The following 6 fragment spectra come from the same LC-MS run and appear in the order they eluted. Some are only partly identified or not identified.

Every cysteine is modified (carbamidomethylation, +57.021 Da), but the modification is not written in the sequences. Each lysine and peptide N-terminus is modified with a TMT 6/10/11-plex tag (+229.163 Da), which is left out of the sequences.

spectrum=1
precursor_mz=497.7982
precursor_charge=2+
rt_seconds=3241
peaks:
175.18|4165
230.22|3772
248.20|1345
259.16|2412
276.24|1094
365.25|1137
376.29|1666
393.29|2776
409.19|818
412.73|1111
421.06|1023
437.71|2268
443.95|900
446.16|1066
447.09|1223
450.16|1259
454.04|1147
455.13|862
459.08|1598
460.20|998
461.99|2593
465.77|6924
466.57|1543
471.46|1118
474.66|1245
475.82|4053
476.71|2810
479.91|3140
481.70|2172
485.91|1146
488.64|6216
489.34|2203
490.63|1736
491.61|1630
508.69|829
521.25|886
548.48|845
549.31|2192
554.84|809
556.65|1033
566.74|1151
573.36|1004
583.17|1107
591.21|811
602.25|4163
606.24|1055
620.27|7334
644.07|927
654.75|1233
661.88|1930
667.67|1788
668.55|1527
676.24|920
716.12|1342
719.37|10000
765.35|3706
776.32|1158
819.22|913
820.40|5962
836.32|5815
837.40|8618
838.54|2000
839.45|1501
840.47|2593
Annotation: 175.18: y(1)+ +R, 276.24: y(2)+ +T, 446.16: y(4)+ +AV, 602.25: y(6)+ +GV, 393.29: b(1)+ +Y, 450.16: b(2)+ +G, 549.31: b(3)+ +V, 620.27: b(4)+ +A, 719.37: b(5)+ +V, 820.40: b(6)+ +T, 365.25: a(1)+, 521.25: a(3)+, 488.64: prec-H2O++
Top candidate: YGVAVTR, 70%

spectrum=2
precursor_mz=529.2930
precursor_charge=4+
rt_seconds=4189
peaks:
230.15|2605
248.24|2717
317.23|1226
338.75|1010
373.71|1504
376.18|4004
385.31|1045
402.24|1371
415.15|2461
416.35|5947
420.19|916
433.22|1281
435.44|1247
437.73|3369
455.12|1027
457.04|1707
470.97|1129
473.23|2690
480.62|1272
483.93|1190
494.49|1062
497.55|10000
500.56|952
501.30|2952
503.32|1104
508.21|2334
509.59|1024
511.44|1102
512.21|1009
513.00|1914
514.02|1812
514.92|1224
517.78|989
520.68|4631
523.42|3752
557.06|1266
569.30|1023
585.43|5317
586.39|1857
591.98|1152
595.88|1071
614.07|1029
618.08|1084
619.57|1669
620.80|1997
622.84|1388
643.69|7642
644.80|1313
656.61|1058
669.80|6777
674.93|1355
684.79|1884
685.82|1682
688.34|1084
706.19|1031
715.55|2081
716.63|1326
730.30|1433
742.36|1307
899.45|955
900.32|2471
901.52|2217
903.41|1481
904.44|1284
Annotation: 416.35: y(7)++, 620.80: y(12)++, 656.61: y(13)++ +A, 585.43: y(11)++ or y(19)+++
Top candidate: MAGGEAGAAPGIAHHLAVVR, 55%

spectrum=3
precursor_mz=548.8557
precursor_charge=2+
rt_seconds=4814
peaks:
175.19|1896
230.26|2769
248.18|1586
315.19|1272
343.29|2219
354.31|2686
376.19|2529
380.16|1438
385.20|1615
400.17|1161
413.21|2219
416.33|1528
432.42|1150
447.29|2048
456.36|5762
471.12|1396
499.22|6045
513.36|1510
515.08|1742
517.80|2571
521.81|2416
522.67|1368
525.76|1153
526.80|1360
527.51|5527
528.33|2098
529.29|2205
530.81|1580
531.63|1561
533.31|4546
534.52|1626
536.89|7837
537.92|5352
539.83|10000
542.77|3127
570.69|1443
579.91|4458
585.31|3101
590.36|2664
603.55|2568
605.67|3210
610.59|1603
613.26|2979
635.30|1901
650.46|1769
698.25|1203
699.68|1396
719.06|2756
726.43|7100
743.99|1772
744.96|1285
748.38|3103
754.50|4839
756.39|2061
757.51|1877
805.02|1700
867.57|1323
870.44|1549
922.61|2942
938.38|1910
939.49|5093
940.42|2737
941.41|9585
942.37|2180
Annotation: 175.19: y(1)+ +R, 754.50: y(7)+, 343.29: b(1)+ +I, 613.26: b(4)+ +QAA, 726.43: b(5)+ +I, 922.61: b(7)+ +PV, 354.31: y(3)-NH3+, 315.19: a(1)+, 539.83: prec-H2O++
Top candidate: IQAAIPVR, 65%

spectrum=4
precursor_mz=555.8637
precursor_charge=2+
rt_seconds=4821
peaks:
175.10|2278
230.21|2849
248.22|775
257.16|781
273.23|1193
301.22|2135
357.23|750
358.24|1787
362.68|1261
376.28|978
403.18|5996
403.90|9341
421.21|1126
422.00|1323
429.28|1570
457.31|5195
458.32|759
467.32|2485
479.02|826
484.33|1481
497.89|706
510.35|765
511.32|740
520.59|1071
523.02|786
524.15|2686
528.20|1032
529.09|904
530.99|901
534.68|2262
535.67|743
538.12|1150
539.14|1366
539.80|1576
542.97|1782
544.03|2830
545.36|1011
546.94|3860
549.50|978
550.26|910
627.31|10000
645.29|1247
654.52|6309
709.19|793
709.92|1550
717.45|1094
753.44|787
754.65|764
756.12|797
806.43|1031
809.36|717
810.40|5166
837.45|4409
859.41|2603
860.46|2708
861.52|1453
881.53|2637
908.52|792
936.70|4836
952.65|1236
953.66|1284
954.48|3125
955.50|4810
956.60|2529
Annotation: 175.10: y(1)+ +R, 484.33: y(4)+ +PLV, 654.52: y(6)+ +VA, 753.44: y(7)+ +V, 810.40: y(8)+ +G, 301.22: b(1)+ +A, 358.24: b(2)+ +G, 457.31: b(3)+ +V, 627.31: b(5)+ +VA, 837.45: b(7)+ +PL, 936.70: b(8)+ +V, 257.16: y(2)-NH3+, 467.32: y(4)-NH3+, 273.23: a(1)+, 429.28: a(3)+, 546.94: prec-H2O++, 458.32: b(3)+ isotope
Top candidate: AGVVAPLVR, 90%
Monoisotopic mass: 1109.7124 Da
Residues whose order the peaks leave open: V4-A5, P6-L7

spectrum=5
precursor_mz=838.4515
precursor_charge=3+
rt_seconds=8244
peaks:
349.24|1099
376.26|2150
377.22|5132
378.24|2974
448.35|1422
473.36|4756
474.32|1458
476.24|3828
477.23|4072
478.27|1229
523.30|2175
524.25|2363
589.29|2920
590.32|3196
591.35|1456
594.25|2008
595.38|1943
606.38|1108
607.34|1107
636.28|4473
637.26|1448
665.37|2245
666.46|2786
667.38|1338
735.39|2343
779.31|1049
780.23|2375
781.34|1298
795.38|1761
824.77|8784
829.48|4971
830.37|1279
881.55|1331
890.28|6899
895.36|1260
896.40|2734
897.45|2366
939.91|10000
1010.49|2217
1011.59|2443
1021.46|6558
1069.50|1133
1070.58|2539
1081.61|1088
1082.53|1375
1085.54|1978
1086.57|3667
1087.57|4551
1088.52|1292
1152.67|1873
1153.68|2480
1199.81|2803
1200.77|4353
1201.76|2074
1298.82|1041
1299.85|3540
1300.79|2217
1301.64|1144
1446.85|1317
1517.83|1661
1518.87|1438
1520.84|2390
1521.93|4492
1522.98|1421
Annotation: 376.26: y(1)+ +K, 473.36: y(2)+ +P, 636.28: y(3)+ +Y, 735.39: y(4)+ +V, 606.38: y(8)++, 890.28: b(15)++, 939.91: b(16)++ +V, 824.77: b(14)-H2O++, 1021.46: y(17)++ or b(17)++, 474.32: y(2)+ isotope, 637.26: y(3)+ isotope
Top candidate: ENPGLDASMSAYTVLVYPK, 80%

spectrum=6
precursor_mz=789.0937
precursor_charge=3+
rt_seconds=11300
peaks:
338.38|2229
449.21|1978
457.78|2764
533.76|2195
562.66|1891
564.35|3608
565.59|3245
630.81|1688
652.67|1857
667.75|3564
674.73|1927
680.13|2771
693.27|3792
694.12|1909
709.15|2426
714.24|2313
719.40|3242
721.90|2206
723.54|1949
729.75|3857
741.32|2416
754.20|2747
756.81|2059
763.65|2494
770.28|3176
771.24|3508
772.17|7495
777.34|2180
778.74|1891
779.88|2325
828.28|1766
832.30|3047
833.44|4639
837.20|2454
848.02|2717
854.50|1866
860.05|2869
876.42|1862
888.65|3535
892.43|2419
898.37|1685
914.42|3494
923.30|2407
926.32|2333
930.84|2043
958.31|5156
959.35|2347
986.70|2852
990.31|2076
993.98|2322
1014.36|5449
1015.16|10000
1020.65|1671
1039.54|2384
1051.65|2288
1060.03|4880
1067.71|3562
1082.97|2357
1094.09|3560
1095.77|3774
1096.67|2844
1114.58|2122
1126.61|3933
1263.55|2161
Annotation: 564.35: y(4)+, 693.27: y(5)+ +E, 923.30: y(7)+ +TE, 914.42: b(6)+, 1126.61: b(8)+ +LV, 721.90: b(11)++ +GQM, 772.17: b(12)++ +T, 837.20: b(13)++ +E, 958.31: b(15)++ +EL, 1014.36: b(16)++ +L, 892.43: b(14)-H2O++, 694.12: y(5)+ isotope
Top candidate: QQTVLDLVGQMTEELLYR, 85%
Monoisotopic mass: 2364.2562 Da
Residues whose order the peaks leave open: Q1-D6, L7-V8, G9-M11, Y17-R18

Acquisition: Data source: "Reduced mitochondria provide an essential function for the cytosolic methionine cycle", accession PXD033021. The biological source of the sample is Paratrimastix pyriformis. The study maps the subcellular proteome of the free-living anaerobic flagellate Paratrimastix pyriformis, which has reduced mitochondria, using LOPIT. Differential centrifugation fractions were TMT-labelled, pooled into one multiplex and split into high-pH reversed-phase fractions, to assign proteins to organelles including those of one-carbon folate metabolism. Sample conditions: material: cells; tmt channels: differential centrifugation subcellular fractions (LOPIT). enzyme=trypsin. The measurements used Orbitrap Fusion as the mass spectrometer and CID for fragmentation. The fragment scans are low resolution (about ±0.5 m/z).